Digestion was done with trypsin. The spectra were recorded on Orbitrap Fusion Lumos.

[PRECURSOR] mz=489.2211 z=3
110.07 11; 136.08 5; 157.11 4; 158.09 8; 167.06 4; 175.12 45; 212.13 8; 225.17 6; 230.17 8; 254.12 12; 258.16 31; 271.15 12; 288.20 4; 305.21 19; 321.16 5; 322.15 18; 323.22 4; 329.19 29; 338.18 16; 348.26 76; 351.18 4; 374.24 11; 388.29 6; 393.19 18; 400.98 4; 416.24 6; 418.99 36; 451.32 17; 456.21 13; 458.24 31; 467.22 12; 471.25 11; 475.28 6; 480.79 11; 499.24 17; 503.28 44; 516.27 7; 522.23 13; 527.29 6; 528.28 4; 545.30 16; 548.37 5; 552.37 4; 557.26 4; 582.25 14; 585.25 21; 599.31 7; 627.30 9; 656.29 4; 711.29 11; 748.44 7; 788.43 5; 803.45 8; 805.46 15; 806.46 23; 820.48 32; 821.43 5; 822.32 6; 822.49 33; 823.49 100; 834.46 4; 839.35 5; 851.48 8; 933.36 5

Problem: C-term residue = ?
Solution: It is arginine (R).

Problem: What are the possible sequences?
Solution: NRPMQQEDEYR, probability 0.99

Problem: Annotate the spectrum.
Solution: {"136.08": "immonium Y", "157.11": "y1-H2O", "158.09": "y1-NH3", "175.12": "y1", "254.12": "b2-NH3", "271.15": "b2", "321.16": "y2-NH3", "338.18": "y2", "351.18": "b3-NH3", "467.22": "y3", "471.25": "a4", "499.24": "b4", "582.25": "y4", "599.31": "a5", "627.30": "b5", "711.29": "y5", "822.32": "y6-NH3", "839.35": "y6"}

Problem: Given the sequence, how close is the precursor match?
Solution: Calculated m/z: 489.2211; error: -0.1 ppm.